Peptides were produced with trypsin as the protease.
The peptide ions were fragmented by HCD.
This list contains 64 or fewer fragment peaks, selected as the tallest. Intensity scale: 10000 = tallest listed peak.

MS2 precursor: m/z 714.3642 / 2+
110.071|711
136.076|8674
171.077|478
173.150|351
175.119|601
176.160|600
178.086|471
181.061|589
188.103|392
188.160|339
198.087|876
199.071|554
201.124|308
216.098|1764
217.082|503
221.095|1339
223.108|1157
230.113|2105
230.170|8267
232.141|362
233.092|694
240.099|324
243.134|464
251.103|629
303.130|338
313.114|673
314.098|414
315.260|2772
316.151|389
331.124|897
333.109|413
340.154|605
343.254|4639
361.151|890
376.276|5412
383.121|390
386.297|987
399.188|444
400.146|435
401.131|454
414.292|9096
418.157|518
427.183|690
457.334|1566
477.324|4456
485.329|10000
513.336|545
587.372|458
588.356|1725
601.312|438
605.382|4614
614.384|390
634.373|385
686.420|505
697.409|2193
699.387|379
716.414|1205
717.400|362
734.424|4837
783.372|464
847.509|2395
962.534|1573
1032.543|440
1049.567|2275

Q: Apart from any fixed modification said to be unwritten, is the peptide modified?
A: Yes. Modification list: a TMT 6/10/11-plex tag on K10.

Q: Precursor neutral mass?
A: With 1.00728 as the proton mass, (m/z − 1.00728) × 2 = 1426.714 Da.

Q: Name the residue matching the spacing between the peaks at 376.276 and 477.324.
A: It works out to 101.048, which fits threonine (T) (residue mass 101.048).

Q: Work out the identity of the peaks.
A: 376.276 -> y1, 477.324 -> y2, 605.382 -> y3, 734.424 -> y4, 847.509 -> y5, 962.534 -> y6, 1049.567 -> y7, 251.103 -> b2, 587.372 -> y3-H2O, 588.356 -> y3-NH3, 716.414 -> y4-H2O, 717.400 -> y4-NH3, 1032.543 -> y7-NH3, 233.092 -> b2-H2O, 361.151 -> b3-H2O, 223.108 -> a2, 188.103 -> int. SQ-CO, 198.087 -> int. SQ-H2O, 216.098 -> int. SQ, 230.113 -> int. QT, 243.134 -> int. LE, 303.130 -> int. SQS, 313.114 -> int. QSD-H2O, 316.151 -> int. SDL, 331.124 -> int. QSD, 418.157 -> int. SQSD, 136.076 -> Y immonium, 230.170 -> tag ion

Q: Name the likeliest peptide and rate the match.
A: {"YSQSDLEQTK[TMT6plex]": "confident"}

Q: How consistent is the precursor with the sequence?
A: The error is -0.3 ppm relative to the theoretical m/z of 714.3644.

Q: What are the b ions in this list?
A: b2.

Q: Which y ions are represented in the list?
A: y1, y2, y3, y4, y5, y6 and y7.

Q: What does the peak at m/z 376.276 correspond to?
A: m/z 376.276 is due to y1, that is, the last residue (K), charge 1+.